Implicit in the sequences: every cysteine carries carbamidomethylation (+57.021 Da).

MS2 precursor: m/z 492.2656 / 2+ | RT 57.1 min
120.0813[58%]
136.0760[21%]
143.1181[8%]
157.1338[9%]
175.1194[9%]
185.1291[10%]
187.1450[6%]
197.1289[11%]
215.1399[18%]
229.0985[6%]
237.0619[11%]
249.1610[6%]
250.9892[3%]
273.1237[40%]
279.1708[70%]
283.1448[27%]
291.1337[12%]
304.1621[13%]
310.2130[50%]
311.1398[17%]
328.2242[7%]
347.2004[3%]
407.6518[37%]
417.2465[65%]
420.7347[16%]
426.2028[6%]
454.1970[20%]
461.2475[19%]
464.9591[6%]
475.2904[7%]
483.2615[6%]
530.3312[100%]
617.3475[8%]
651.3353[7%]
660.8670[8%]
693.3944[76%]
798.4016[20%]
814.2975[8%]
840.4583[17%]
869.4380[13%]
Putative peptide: [Acetyl]-TFYIIER (prob. 99%)
Modified residues: acetylation on the N-terminus; Formula: C47H70N10O13; Precursor error: +4.3 ppm; Explained intensity: 59%; Bond coverage: 6 of 6; Protein: Trafficking protein particle complex subunit 5 (TRAPPC5, Q8IUR0)
Assigned peaks: 175.1194 [y1+]; 304.1621 [y2+]; 417.2465 [y3+]; 530.3312 [y4+]; 693.3944 [y5+]; 347.2004 [y5++]; 840.4583 [y6+]; 420.7347 [y6++]; 291.1337 [b2+]; 454.1970 [b3+]; 273.1237 [b2-H2O+]; 426.2028 [a3+]; 483.2615 [precursor-H2O++]; 283.1448 [internal FY-CO]; 311.1398 [internal FY]; 120.0813 [imm. F]; 136.0760 [imm. Y]

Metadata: The biological source of the sample is Homo sapiens. Digestion was done with trypsin. Spectra were acquired by HCD fragmentation.